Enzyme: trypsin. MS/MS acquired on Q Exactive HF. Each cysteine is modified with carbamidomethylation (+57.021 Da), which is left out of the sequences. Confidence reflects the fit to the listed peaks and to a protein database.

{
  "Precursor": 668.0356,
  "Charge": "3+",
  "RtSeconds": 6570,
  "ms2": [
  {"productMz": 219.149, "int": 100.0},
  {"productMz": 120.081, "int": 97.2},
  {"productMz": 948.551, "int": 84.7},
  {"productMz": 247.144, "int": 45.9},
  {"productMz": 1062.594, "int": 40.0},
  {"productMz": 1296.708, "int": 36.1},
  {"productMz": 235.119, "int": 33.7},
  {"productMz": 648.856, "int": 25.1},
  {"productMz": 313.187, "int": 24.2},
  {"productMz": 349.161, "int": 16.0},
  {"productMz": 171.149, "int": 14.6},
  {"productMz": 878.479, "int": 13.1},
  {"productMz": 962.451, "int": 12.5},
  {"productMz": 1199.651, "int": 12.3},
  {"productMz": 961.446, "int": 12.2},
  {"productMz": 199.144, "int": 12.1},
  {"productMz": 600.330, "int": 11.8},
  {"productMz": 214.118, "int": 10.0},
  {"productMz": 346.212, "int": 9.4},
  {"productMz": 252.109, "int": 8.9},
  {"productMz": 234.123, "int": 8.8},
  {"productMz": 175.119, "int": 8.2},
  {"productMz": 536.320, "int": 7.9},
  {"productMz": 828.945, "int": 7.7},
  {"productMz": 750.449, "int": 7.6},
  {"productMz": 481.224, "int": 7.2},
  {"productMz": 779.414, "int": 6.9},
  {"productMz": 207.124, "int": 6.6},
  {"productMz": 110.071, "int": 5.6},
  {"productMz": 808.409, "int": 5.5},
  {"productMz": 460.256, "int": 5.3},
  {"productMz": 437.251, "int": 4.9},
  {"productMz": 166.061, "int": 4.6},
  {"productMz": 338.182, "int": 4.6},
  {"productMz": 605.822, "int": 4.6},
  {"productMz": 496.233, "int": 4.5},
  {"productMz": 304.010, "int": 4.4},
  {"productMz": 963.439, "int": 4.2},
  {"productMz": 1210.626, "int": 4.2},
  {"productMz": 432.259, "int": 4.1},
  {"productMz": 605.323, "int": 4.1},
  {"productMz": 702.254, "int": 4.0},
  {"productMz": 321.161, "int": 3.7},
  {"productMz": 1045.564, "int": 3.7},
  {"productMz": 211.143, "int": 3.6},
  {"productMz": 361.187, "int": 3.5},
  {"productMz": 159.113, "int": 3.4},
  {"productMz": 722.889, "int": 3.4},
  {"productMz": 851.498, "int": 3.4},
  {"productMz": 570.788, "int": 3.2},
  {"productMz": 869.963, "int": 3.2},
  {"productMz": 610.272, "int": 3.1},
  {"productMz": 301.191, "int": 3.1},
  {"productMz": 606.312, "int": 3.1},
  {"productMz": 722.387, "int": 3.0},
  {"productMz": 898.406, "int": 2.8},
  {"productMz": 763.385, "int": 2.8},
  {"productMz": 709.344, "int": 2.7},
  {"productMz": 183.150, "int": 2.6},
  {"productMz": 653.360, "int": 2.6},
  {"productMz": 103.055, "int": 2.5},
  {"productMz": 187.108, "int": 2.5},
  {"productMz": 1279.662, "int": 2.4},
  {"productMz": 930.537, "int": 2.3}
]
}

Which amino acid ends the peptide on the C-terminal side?
Arginine (R).

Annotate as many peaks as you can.
y1+ +R at 175.119 | y2+ +Y at 338.182 | y3+ +V at 437.251 | y4+ +V at 536.320 | y6+ +TI at 750.449 | y7+ +T at 851.498 | y8+ +P at 948.551 | y9+ +N at 1062.594 | y10+ +H at 1199.651 | y10++ at 600.330 | y11+ +P at 1296.708 | y11++ at 648.856 | y12++ +F at 722.387 | y13++ +N at 779.414 | y14++ +V at 828.945 | y15++ +V at 878.479 | b2+ +FV at 247.144 | b3+ +V at 346.212 | y8-H2O+ at 930.537 | y9-NH3+ at 1045.564 | y15-NH3++ at 869.963 | a2+ at 219.149 | internal-VV-CO at 171.149 | internal-VV at 199.144 | internal-PH-CO at 207.124 | internal-VN at 214.118 | internal-PH at 235.119 | internal-HN at 252.109 | internal-VVN at 313.187 | internal-PHN at 349.161 | internal-VNF at 361.187 | internal-VVNF at 460.256 | internal-NFPH at 496.233 | immonium H at 110.071 | immonium F at 120.081 | y12++ isotope at 722.889

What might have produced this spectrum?
FVVVNFPHNPTTIVVYR
Estimated probability: 99%
Runners-up: n/a

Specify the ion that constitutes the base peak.
For m/z 219.149, the assignment is a2+: the first 2 residues (FV), charge 1+, minus CO.

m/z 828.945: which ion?
It is y14++ at m/z 828.945: the last 14 residues (VNFPHNPTTIVVYR), charge 2+.